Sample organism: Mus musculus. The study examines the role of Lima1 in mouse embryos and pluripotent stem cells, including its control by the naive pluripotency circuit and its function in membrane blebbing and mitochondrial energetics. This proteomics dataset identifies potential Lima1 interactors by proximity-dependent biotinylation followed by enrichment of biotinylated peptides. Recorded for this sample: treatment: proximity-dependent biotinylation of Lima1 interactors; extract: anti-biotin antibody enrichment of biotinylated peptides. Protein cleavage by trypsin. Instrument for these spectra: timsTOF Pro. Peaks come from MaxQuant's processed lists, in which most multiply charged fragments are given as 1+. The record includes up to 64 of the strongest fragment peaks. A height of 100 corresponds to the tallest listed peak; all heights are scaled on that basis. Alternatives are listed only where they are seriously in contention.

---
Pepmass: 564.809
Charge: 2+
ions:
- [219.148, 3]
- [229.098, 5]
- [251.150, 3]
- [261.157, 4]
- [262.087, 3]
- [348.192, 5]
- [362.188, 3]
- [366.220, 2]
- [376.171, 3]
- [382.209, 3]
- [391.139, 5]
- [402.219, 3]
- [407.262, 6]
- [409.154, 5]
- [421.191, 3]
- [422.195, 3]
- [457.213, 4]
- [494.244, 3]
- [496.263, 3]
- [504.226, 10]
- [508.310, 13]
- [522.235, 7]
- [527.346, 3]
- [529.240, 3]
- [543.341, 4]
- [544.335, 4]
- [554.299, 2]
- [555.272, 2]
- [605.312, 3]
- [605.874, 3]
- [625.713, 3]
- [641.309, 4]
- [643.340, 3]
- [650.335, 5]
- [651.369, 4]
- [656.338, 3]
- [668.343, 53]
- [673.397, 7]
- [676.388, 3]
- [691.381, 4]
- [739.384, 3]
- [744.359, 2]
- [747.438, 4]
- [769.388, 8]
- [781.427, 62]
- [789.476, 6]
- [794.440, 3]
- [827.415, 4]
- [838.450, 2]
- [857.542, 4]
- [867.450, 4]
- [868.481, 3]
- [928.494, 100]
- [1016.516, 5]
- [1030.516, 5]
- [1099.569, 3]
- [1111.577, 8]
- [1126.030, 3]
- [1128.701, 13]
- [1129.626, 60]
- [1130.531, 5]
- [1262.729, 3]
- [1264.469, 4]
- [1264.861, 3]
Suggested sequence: SLFLC(cam)TFLK
How sure: almost certain
Mods: carbamidomethylation on C5; Theoretical neutral mass: 1127.6049 Da; Share of listed intensity explained: 51%; Bond coverage: 5 of 8; Species: Mus musculus; Order not shown by the fragments: S1-L2, F7-K9
Peak labels:
y_3: 407.262
y_4: 508.310
y_5: 668.343
y_6: 781.427
y_7: 928.494
b_3: 348.192
y_5-H2O: 650.335
y_6-H2O(2+): 382.209
LF internal: 261.157
C(cam)T internal: 262.087
C(cam)TF internal: 409.154
FLC(cam) internal: 421.191
FLC(cam)T internal: 522.235